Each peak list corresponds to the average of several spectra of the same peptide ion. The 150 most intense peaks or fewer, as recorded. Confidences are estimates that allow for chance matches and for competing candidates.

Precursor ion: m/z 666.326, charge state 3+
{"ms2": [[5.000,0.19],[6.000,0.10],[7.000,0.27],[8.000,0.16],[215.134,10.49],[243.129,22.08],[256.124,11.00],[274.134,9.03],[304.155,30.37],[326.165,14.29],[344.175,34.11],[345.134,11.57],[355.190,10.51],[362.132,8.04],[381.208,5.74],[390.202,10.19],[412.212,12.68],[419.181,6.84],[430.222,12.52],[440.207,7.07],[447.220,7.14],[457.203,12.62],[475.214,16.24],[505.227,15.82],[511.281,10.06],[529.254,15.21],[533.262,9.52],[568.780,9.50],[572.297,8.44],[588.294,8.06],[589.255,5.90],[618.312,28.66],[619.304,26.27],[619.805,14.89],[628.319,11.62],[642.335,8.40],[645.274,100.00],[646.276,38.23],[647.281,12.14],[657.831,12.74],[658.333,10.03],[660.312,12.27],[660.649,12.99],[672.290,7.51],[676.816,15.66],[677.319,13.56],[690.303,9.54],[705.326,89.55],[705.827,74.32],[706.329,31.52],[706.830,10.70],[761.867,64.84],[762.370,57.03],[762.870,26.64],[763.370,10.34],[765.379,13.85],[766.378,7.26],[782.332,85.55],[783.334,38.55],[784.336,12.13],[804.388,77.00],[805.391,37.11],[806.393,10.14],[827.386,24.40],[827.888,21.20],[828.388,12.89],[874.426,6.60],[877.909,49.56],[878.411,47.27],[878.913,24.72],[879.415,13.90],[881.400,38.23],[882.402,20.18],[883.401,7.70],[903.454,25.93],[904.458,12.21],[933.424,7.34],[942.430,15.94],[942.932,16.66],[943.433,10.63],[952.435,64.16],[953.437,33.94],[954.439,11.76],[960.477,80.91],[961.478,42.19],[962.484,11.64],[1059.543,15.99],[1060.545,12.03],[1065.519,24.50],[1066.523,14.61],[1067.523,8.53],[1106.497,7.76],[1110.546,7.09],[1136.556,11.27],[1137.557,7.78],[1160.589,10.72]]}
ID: IETMLGDTAIAVHPEDER - 0.99
Mods: none
Molecular formula: C84H137N23O31S
Monoisotopic mass: 1995.9572 Da
Intensity explained: 70%
Bond coverage: 15 of 17
Residues whose order the peaks leave open: P14-E15, E17-R18
Matched peaks: 304.155 is y2, 419.181 is y3, 645.274 is y5, 782.332 is y6, 881.400 is y7, 952.435 is y8, 1065.519 is y9, 533.262 is y9²⁺, 1136.556 is y10, 568.780 is y10²⁺, 619.304 is y11²⁺, 676.816 is y12²⁺, 705.326 is y13²⁺, 761.867 is y14²⁺, 827.386 is y15²⁺, 877.909 is y16²⁺, 942.430 is y17²⁺, 243.129 is b2, 344.175 is b3, 475.214 is b4, 588.294 is b5, 933.424 is y17-H2O²⁺, 326.165 is b3-H2O, 457.203 is b4-H2O, 215.134 is a2, 447.220 is a4, 660.312 is precursor-H2O³⁺, 345.134 is internal-GDTA, 362.132 is internal-ETM, 619.805 is y11²⁺ M+1, 646.276 is y5 M+1, 647.281 is y5 M+2, 660.649 is precursor-H2O³⁺ M+1, 677.319 is y12²⁺ M+1, 705.827 is y13²⁺ M+1, 706.329 is y13²⁺ M+2, 706.830 is y13²⁺ M+3, 762.370 is y14²⁺ M+1, 762.870 is y14²⁺ M+2, 763.370 is y14²⁺ M+3, 783.334 is y6 M+1, 784.336 is y6 M+2, 827.888 is y15²⁺ M+1, 828.388 is y15²⁺ M+2, 878.411 is y16²⁺ M+1, 878.913 is y16²⁺ M+2, 879.415 is y16²⁺ M+3, 882.402 is y7 M+1, 883.401 is y7 M+2, 942.932 is y17²⁺ M+1, 943.433 is y17²⁺ M+2, 953.437 is y8 M+1, 954.439 is y8 M+2, 1066.523 is y9 M+1, 1067.523 is y9 M+2, 1137.557 is y10 M+1

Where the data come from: Organism of origin: Zea mays. Fragmentation type: CID.